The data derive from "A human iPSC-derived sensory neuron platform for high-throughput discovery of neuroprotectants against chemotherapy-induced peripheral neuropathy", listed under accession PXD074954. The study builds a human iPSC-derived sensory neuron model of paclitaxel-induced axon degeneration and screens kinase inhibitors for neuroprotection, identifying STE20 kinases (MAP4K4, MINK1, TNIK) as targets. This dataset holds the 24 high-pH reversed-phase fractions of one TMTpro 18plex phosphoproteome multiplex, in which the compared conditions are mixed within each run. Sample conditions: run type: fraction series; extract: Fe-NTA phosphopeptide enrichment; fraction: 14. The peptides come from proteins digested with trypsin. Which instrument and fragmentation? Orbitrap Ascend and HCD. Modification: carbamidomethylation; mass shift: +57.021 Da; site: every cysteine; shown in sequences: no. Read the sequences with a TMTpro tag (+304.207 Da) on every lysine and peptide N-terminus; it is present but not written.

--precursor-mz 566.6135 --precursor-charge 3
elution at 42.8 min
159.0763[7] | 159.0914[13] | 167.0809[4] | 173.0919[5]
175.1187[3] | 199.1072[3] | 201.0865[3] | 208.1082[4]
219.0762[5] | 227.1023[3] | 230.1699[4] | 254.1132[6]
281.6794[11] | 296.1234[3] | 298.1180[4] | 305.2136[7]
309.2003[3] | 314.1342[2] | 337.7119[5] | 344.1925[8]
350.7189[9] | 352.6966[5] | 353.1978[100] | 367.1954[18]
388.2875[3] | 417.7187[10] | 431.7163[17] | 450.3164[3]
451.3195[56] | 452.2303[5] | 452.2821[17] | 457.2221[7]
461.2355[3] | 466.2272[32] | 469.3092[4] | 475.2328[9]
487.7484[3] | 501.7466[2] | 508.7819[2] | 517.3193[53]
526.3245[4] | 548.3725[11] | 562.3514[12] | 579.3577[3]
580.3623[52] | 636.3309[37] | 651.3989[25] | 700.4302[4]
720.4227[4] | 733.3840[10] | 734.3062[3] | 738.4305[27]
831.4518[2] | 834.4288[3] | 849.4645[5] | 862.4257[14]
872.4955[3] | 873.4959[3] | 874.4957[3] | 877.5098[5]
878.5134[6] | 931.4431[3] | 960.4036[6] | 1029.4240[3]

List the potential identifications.
1. FDS[Phospho]PESAEK: confident, 99%

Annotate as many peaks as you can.
281.6794 is y2-H2O²⁺ | 296.1234 is int. PES-H2O | 305.2136 is whole tag | 314.1342 is int. PES | 451.3195 is y1 | 452.2821 is b1 | 562.3514 is y2-H2O | 580.3623 is y2 | 636.3309 is b3-H3PO4 | 651.3989 is y3 | 720.4227 is y4-H2O | 733.3840 is b4-H3PO4 | 734.3062 is b3 | 738.4305 is y4 | 849.4645 is y5-H2O | 862.4257 is b5-H3PO4 | 960.4036 is b5 | 1029.4240 is b6-H2O

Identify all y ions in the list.
y1, y2, y3 and y4.

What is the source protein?
Myelin expression factor 2 (MYEF2, Q9P2K5), residues 569 to 577.

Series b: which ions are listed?
b1, b3 and b5.